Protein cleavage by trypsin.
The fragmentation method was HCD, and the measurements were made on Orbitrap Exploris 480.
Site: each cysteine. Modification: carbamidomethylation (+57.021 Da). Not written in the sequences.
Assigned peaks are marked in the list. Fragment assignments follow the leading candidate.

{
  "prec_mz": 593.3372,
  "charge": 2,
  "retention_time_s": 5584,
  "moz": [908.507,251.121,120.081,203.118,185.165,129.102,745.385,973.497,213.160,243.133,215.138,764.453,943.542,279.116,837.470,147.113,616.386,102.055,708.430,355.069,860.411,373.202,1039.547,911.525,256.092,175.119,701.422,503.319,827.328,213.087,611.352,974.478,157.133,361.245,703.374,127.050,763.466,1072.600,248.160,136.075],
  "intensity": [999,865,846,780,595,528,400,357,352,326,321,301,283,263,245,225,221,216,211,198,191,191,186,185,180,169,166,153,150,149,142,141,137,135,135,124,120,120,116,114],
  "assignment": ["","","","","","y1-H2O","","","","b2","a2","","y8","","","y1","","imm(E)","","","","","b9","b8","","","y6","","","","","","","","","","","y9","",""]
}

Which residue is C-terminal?
K, that is, lysine.

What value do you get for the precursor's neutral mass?
M = (m/z − 1.00728) × 2 = 1184.660 Da.

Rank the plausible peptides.
#1 IEEIEALLQK 99%
Looks chimeric with: FMAEAYILTK/2 at m/z 593.81, with 248.16 (y2) | 279.12 (b2) | 361.25 (y3) | 708.43 (y6) | 837.47 (y7) | 908.51 (y8)